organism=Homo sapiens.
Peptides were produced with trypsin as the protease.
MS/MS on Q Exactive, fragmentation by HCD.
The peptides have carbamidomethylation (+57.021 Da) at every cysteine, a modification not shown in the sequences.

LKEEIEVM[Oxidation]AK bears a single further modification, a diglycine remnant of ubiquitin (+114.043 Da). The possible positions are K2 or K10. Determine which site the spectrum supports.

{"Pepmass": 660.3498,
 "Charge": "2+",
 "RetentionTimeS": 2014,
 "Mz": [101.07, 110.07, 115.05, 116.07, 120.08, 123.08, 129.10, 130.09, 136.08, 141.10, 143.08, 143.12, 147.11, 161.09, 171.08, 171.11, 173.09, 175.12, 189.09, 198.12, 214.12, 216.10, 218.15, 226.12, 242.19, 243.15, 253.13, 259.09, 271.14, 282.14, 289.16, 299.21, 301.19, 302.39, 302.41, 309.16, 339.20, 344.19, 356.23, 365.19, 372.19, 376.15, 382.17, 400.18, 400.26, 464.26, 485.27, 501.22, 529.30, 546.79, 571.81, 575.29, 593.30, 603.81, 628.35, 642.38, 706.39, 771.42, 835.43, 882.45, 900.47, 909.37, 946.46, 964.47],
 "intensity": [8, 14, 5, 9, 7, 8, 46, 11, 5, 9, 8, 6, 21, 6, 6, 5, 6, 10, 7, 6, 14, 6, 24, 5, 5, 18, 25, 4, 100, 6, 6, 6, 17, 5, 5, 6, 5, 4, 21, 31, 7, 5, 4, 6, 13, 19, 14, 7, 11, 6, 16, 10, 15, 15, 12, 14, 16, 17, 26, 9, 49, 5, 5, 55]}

Ion evidence (y3 at 365.19, y7 at 835.43 and y8 at 964.47) fits K2, not K10. Modification site K2, peptide LK[GG]EEIEVM[Oxidation]AK.

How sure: confident
Peak annotations: 129.10 -> y1-H2O, 130.09 -> y1-NH3, 147.11 -> y1, 218.15 -> y2, 301.19 -> y3-CH4SO, 339.20 -> b2-NH3, 356.23 -> b2, 365.19 -> y3, 376.15 -> EVM[Oxidation] internal, 400.26 -> y4-CH4SO, 464.26 -> y4, 485.27 -> b3, 501.22 -> EEIE internal, 529.30 -> y5-CH4SO, 571.81 -> y9-CH4SO^2+, 575.29 -> y5-H2O, 593.30 -> y5, 603.81 -> y9^2+, 628.35 -> p-CH4SO^2+, 642.38 -> y6-CH4SO, 706.39 -> y6, 771.42 -> y7-CH4SO, 835.43 -> y7, 900.47 -> y8-CH4SO, 946.46 -> y8-H2O, 964.47 -> y8